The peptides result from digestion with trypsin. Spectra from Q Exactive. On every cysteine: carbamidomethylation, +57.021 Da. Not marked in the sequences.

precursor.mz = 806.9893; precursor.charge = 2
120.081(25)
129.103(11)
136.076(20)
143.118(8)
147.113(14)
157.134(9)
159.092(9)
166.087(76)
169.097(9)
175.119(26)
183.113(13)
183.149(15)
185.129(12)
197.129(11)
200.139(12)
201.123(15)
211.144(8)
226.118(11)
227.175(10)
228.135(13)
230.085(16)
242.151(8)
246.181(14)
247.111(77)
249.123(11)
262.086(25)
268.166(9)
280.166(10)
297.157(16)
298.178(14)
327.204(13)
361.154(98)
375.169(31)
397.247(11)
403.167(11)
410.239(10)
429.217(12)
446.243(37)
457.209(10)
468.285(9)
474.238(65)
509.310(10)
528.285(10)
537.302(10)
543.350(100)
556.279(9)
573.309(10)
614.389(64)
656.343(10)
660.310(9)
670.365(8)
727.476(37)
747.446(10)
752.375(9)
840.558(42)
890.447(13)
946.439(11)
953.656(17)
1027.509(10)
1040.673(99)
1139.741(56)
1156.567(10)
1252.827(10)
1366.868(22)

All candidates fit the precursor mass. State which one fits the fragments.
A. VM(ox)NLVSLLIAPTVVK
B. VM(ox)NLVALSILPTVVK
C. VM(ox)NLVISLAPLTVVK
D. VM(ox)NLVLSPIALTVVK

Choice A (VM(ox)NLVSLLIAPTVVK). Matching b and y ions: 14 for A, 11 for B, 12 for C and 11 for D.

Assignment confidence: 0.99
Identified fragments: 543.350 y5+; 1040.673 y10+; 361.154 b3+; 247.111 b2+; 474.238 b4+; 614.389 y6+; 1139.741 y11+; 840.558 y8+; 446.243 a4+; 727.476 y7+; 375.169 internal-M(ox)NL; 262.086 internal-M(ox)N; 1366.868 y13+; 297.157 b3-CH4SO+; 201.123 internal-SL; 147.113 y1+; 298.178 internal-PTV; 246.181 y2+; 228.135 internal-NL; 327.204 internal-NLV; 183.113 b2-CH4SO+; 200.139 internal-NL-CO; 185.129 internal-IA; 397.247 internal-PTVV; 129.103 y1-H2O+; 457.209 b4-NH3+; 410.239 b4-CH4SO+; 509.310 b5-CH4SO+; 573.309 b5+; 227.175 internal-LL; 1252.827 y12+; 280.166 internal-PTV-H2O; 157.134 internal-IA-CO; 556.279 b5-NH3+; 169.097 internal-AP